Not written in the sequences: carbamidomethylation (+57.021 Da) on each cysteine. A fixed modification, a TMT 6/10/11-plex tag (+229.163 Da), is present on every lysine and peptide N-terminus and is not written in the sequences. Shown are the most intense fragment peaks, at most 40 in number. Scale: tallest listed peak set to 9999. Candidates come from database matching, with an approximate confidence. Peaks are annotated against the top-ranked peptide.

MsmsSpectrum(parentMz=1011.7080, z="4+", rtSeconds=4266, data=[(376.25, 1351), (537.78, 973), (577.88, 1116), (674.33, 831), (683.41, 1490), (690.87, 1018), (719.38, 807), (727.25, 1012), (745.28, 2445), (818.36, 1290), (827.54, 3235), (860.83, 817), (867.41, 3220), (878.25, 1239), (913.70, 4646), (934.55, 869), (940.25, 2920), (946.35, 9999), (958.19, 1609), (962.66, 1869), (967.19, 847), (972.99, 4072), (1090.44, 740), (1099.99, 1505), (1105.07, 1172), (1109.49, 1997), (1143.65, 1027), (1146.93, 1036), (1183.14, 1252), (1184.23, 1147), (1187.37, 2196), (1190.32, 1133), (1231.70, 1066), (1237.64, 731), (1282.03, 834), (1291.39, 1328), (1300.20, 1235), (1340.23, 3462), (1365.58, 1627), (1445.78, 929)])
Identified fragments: 376.25 y1; 577.88 y9++; 683.41 b11++; 690.87 y11++; 727.25 b5-H2O; 745.28 b5; 818.36 y14-H3PO4++; 867.41 y14++; 940.25 y7-H2O; 958.19 y7; 967.19 y17-H3PO4++ or y16++; 1090.44 y18-H2O++; 1109.49 b9; 1146.93 b20-H2O++; 1237.64 b10; 1291.39 y22++; 1340.23 y23++; 1365.58 b11
Top candidate: VEEASPPAVQQPTDPAS(ph)PTVATT(ph)PEPVGS(ph)DAGDK, unlikely or VEEASPPAVQQPT(ph)DPAS(ph)PTVATTPEPVGS(ph)DAGDK, unlikely or VEEASPPAVQQPTDPAS(ph)PTVAT(ph)TPEPVGS(ph)DAGDK, unlikely or VEEASPPAVQQPTDPAS(ph)PT(ph)VATTPEPVGS(ph)DAGDK, unlikely

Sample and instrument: The sample is from Homo sapiens. Conditions of this sample: strain: HEK293T; material: cells; extract: phosphopeptide enrichment (Fe-NTA); fraction: 3. The enzyme used for digestion was trypsin. How were the spectra acquired? On Orbitrap Fusion Lumos, using CID. The fragment scans are low resolution (about ±0.5 m/z).